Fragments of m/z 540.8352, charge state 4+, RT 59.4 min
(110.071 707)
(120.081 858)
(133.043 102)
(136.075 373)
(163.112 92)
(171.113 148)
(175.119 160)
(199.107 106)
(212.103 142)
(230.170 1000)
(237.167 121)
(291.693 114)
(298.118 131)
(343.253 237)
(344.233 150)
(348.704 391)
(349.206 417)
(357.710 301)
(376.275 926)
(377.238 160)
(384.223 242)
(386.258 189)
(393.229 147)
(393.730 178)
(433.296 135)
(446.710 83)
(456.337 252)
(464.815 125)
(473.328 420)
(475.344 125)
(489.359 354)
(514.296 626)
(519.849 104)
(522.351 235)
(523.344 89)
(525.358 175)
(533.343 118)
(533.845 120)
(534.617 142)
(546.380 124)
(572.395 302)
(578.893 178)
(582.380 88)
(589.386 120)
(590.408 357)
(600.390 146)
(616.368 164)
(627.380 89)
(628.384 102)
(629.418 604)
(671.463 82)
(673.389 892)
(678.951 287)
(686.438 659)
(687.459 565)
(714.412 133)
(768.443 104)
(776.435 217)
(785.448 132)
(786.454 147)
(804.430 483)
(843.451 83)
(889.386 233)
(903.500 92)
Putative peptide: [TMT6plex]-ILC[Carbamidomethyl]GMVTIK[TMT6plex]PNVK[TMT6plex] 0.99
Modifications: a TMT 6/10/11-plex tag on the N-terminus, carbamidomethylation on C3, a TMT 6/10/11-plex tag on K9 and a TMT 6/10/11-plex tag on K13; Theoretical neutral mass: 2159.3143 Da; Bonds covered: 12 of 12; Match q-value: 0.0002; Protein: Flavin-containing monooxygenase 3 (Fmo3, P97501); Position in protein: 292-304; Taxon: Mus musculus; Observed mass: 2159.312 Da; Order taken from the database: none
Marked peaks: 376.275 -> y1, 475.344 -> y2, 589.386 -> y3, 686.438 -> y4, 522.351 -> y5^2, 578.893 -> y6^2, 629.418 -> y7^2, 678.951 -> y8^2, 343.253 -> b1, 456.337 -> b2, 616.368 -> b3, 673.389 -> b4, 804.430 -> b5, 903.500 -> b6, 776.435 -> a5, 572.395 -> internal TIK[TMT6plex], 671.463 -> internal VTIK[TMT6plex], 133.043 -> immonium C(cam), 230.170 -> whole tag

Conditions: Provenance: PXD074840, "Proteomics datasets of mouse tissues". The material is from Mus musculus. Experimental condition: strain: C57BL/6N; sex: male and female mixed in TMT set. Peptides were produced with trypsin as the protease. Instrument and fragmentation method: Orbitrap Exploris 240, HCD.